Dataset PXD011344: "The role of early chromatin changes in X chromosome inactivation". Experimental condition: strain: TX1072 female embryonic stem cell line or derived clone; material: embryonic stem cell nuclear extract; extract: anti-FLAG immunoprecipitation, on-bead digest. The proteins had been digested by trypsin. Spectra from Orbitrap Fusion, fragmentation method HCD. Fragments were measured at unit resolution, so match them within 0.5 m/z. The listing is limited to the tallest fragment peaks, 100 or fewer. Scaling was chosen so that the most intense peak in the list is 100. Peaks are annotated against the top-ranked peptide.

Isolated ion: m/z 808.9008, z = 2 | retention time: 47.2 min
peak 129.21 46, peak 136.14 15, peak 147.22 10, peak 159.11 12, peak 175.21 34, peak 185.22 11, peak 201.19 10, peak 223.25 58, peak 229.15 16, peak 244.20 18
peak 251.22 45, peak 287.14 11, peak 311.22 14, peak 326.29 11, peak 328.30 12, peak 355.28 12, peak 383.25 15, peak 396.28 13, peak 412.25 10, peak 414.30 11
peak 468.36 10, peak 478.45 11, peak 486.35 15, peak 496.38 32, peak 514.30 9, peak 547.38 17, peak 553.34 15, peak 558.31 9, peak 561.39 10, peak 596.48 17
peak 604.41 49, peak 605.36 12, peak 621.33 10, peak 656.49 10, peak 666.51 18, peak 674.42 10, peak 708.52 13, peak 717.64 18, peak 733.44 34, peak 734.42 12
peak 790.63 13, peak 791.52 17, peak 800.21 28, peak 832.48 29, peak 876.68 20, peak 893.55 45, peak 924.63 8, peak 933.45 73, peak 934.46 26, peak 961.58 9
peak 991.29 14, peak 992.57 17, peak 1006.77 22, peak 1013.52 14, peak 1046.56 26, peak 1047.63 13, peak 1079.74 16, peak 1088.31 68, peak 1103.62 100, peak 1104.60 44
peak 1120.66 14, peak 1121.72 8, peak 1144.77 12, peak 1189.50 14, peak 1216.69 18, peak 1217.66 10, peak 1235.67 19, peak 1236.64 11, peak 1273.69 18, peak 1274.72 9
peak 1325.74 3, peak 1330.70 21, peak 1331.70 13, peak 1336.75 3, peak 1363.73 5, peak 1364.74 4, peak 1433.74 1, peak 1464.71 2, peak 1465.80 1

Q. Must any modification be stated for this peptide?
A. The answer is no.

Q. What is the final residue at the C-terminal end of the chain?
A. Residue: lysine (K).

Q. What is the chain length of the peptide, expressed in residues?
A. It contains 18 residues.

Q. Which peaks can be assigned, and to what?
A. 1103.62: y11; 933.45: y9; 604.41: y6; 129.21: b2 or y1-H2O; 1104.60: y11 iso1; 733.44: y7; 496.38: b7-H2O; 832.48: y8; 800.21: parent-H2O 2+; 934.46: y9 iso1; 1046.56: y10; 1330.70: y14; 1216.69: y12; 1273.69: y13; 547.38: y5; 553.34: b8-H2O; 486.35: a7; 383.25: b6-H2O; 1013.52: b12; 1331.70: y14 iso1; 1047.63: y10 iso1; 734.42: y7 iso1; 605.36: y6 iso1; 287.14: b4; 326.29: b5-H2O; 147.22: y1; 201.19: y2-NH3; 1217.66: y12 iso1; 514.30: b7; 1274.72: y13 iso1

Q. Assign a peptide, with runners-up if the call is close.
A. GAGTGGLGLTVEGPCEAK
Match confidence: confident, 99%

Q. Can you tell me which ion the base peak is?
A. Ion y11 is the peak at m/z 1103.62: the last 11 residues (GLTVEGPCEAK), charge 1+.

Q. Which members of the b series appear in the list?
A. b4, b7 and b12.